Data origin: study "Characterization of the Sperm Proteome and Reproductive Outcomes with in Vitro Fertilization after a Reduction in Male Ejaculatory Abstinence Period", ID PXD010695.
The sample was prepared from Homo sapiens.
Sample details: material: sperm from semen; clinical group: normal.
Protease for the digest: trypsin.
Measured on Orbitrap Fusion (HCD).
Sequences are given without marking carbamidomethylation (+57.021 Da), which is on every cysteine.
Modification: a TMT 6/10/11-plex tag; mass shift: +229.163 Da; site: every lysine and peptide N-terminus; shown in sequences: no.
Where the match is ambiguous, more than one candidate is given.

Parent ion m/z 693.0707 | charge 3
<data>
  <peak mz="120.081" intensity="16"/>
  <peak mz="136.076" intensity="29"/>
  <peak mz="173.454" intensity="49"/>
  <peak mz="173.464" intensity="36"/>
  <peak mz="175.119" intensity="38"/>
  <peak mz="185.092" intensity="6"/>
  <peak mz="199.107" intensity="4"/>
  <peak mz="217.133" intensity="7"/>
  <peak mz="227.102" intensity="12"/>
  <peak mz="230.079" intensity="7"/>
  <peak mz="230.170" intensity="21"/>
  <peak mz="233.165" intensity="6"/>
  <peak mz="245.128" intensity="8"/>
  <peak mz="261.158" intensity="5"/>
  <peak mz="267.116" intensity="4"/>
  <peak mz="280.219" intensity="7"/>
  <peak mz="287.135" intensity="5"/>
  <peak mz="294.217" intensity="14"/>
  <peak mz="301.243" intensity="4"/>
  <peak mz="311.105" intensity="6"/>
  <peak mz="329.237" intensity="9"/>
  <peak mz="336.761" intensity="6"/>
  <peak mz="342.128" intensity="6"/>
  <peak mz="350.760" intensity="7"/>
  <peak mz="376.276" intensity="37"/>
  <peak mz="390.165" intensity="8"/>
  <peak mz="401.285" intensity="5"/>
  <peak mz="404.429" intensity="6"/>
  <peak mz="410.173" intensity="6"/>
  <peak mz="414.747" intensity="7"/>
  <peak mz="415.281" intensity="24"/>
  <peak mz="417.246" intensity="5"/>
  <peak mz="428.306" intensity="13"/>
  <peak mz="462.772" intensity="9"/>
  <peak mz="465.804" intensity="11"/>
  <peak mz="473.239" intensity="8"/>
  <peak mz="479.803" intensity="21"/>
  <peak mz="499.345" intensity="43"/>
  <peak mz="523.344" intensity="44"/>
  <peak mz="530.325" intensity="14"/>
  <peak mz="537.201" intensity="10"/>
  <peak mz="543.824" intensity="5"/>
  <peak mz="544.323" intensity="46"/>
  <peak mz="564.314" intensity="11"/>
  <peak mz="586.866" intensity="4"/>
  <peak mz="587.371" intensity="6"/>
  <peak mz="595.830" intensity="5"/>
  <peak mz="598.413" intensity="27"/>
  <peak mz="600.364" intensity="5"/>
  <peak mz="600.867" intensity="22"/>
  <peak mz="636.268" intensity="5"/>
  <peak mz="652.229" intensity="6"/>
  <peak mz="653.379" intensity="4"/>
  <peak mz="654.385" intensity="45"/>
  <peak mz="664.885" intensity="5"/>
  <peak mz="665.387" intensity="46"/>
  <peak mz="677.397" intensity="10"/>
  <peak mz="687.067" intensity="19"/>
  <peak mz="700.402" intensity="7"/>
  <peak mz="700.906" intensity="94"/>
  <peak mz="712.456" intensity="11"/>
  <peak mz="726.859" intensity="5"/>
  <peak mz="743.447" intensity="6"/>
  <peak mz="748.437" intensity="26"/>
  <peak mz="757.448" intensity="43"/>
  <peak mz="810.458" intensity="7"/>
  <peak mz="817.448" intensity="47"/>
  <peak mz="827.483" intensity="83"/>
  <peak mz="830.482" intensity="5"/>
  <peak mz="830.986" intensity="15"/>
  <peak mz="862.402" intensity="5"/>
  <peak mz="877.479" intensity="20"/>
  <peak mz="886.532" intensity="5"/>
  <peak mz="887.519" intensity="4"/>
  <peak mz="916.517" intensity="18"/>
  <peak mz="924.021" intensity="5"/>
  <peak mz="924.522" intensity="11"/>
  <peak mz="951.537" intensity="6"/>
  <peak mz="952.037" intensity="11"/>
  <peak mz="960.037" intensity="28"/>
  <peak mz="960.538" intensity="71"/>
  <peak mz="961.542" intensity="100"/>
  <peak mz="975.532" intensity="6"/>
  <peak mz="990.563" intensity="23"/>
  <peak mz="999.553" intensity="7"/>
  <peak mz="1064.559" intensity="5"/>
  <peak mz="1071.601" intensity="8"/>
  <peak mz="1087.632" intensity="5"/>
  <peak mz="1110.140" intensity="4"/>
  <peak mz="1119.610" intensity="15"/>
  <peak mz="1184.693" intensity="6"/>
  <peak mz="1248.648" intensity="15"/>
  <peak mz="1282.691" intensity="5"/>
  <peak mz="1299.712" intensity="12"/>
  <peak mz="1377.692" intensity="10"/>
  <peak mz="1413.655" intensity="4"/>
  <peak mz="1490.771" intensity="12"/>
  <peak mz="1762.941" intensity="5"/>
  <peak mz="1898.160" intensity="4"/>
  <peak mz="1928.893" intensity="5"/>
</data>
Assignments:
175.12  y1 +R
417.25  y3 +LE
564.31  y4 +F
677.40  y5 +L
748.44  y6 +A
877.48  y7 +E
990.56  y8 +L
1119.61  y9 +E
1248.65  y10 +E
1377.69  y11 +E
1490.77  y12 +I
294.22  b1++ +K
350.76  b2++ +I
415.28  b3++ +E
479.80  b4++ +E
1087.63  b5 +E
544.32  b5++
600.87  b6++ +L
665.39  b7++ +E
700.91  b8++ +A
757.45  b9++ +L
830.99  b10++ +F
887.52  b11++ +L
952.04  b12++ +E
287.14  y2-NH3
687.07  precursor-H2O+++
120.08  Imm-F
230.17  intact tag
Assignment: KIEEELEALFLER
Assignment confidence: 99%
Other contenders: none
Modifications: only the fixed ones; Molecular formula: C89[13C]8H159N19[15N]2O28; Intensity explained: 37%; Backbone bonds with an ion: 12 of 12; Protein: Transmembrane and coiled-coil domain-containing protein 5A (TMCO5A, Q8N6Q1); Taxon: Homo sapiens; Residues whose order the peaks leave open: none